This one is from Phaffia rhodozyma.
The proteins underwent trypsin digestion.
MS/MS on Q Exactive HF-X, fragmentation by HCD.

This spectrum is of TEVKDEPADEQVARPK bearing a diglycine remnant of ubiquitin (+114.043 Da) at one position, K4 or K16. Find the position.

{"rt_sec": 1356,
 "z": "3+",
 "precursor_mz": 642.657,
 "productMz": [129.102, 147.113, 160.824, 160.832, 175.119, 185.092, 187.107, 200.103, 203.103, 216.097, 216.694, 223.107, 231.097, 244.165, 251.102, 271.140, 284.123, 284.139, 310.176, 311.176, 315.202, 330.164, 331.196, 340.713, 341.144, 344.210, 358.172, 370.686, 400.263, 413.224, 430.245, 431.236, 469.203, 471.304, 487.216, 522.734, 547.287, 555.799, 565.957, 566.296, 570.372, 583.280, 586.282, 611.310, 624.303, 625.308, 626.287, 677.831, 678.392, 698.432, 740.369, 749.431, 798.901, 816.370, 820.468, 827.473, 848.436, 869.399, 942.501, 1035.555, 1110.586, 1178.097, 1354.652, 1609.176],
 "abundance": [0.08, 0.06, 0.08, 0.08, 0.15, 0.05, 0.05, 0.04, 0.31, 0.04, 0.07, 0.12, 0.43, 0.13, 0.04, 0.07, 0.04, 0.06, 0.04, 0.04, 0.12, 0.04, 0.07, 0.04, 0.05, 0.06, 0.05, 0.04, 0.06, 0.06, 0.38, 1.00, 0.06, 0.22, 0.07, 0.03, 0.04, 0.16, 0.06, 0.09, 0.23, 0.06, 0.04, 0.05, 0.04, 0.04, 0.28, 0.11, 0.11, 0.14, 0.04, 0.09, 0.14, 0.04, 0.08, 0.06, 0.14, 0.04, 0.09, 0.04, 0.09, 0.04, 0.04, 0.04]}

K4 is the site: TEVK[+114.0429]DEPADEQVARPK. The assignment to K4 agrees with y4 at 471.304, y10²⁺ at 555.799 and y5 at 570.372, while the assignment to K16 does not.

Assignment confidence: near certain
Marked peaks:
ion	m/z
y1-H2O	129.102
y1	147.113
a2	203.103
b2	231.097
y2	244.165
int(PAD)	284.123
b3	330.164
y3	400.263
int(K[+114.0429]DE-H2O)	469.203
y4	471.304
int(K[+114.0429]DE)	487.216
y10-NH3²⁺	547.287
y10²⁺	555.799
y14³⁺	565.957
y14³⁺ 13C	566.296
y5	570.372
int(EVK[+114.0429]D)	586.282
y11-H2O²⁺	611.310
y12²⁺	677.831
y6	698.432
y13²⁺	798.901
b6	816.370
y7	827.473
y14²⁺	848.436
y8	942.501
y10	1110.586
y12	1354.652